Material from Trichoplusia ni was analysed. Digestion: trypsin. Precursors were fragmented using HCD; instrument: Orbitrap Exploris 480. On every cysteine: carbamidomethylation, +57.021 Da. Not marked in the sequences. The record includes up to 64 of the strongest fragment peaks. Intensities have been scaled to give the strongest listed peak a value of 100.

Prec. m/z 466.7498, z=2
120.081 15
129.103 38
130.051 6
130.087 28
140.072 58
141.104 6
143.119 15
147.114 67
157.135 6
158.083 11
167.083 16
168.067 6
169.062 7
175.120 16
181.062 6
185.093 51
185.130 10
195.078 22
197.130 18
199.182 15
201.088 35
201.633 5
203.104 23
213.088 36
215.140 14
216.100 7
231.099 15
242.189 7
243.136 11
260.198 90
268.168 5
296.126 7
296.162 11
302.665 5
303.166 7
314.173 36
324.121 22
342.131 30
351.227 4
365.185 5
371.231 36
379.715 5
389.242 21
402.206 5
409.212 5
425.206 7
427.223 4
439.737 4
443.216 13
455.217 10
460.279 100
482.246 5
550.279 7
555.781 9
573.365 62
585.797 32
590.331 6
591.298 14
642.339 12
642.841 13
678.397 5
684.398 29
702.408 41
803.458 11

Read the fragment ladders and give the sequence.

The precursor has m/z 466.7498 and charge 2+, which gives a neutral mass of 931.485 Da.

Start at 19.018 (water plus a proton) and follow the y series from the C-terminus:
y1 147.114: +128.096 = K
y2 260.198: +113.084 = L/I
y3 389.242: +129.044 = E
y4 460.279: +71.037 = A
y5 573.365: +113.086 = L/I
y6 702.408: +129.043 = E
y7 803.458: +101.050 = T
Last y ion to MH+: 129.03 = E

The peptide assignment is ETELAEIK, for which the calculated mass is 931.486 Da. Telling L from I takes more than these masses.

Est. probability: 99%
Ion assignments:
129.103: y1-H2O
130.087: y1-NH3
147.114: y1
157.135: int LA-CO
185.130: int LA
201.088: int AE
203.104: a2
213.088: b2-H2O
215.140: int EL-CO
231.099: b2
242.189: y2-H2O
243.136: int EL
260.198: y2
296.162: int ELA-H2O
314.173: int ELA
342.131: b3-H2O
371.231: y3-H2O
389.242: y3
443.216: int ELAE
455.217: b4-H2O
460.279: y4
573.365: y5
684.398: y6-H2O
702.408: y6
803.458: y7